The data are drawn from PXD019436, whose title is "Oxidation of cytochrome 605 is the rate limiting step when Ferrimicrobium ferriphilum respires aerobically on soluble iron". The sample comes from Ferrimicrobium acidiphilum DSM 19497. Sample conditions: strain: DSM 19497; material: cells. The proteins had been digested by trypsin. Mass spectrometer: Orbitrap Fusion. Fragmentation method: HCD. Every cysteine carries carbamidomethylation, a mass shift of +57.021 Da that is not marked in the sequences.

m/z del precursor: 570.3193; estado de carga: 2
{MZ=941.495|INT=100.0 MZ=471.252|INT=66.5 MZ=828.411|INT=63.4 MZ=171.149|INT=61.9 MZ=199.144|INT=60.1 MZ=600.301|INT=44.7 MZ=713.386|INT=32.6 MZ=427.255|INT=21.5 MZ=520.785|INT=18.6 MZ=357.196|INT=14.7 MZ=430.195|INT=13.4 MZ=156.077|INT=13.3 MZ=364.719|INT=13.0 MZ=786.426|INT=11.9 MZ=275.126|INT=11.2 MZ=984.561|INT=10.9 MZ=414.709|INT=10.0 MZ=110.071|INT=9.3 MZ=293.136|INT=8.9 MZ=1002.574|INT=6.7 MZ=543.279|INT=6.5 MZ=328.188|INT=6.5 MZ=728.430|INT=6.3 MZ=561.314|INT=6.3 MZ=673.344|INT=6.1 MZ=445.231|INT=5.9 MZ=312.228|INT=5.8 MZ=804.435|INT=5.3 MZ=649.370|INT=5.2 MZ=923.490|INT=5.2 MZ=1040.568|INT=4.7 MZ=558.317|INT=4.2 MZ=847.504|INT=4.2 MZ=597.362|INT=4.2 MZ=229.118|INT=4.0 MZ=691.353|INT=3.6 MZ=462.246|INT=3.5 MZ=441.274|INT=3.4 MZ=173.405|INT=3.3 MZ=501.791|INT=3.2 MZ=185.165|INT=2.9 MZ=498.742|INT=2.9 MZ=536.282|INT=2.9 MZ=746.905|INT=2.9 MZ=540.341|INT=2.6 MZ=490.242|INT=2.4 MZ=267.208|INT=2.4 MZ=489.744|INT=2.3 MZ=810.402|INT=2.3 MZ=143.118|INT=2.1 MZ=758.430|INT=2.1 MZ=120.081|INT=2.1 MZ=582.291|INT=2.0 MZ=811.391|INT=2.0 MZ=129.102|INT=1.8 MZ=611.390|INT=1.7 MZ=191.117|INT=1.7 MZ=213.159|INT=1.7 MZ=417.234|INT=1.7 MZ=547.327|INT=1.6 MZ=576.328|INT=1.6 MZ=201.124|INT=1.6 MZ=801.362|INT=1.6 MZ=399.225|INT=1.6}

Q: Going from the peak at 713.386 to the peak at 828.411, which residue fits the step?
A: The gap comes to 115.025. The residue that fits is aspartate (D), residue mass 115.027.

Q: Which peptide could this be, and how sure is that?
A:
1. VVIDIGLHHH (confidence 99%)

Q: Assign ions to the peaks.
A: 110.071 is imm(H), 156.077 is y1, 171.149 is a2, 185.165 is int(VI-CO), 199.144 is b2, 201.124 is int(ID-CO), 213.159 is int(VI), 229.118 is int(ID), 275.126 is y2-H2O, 293.136 is y2, 312.228 is b3, 328.188 is int(VID), 357.196 is y6++, 399.225 is int(IDIG), 414.709 is y7++, 427.255 is b4, 430.195 is y3, 441.274 is int(VIDI), 445.231 is int(GLHH), 462.246 is y8-H2O++, 471.252 is y8++, 520.785 is y9++, 540.341 is b5, 543.279 is y4, 561.314 is prec-H2O++, 597.362 is b6, 600.301 is y5, 713.386 is y6, 810.402 is y7-H2O, 828.411 is y7, 847.504 is b8, 923.490 is y8-H2O, 941.495 is y8, 984.561 is b9, 1040.568 is y9

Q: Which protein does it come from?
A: DUF885 domain-containing protein (FEAC_05090, A0A0D8FX93), residues 444 to 453.

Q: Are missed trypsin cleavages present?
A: None present.

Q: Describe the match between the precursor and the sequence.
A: The calculated value is m/z 570.3196, and the resulting error is -0.6 ppm.

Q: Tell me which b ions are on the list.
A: b2, b3, b4, b5, b6, b8 and b9.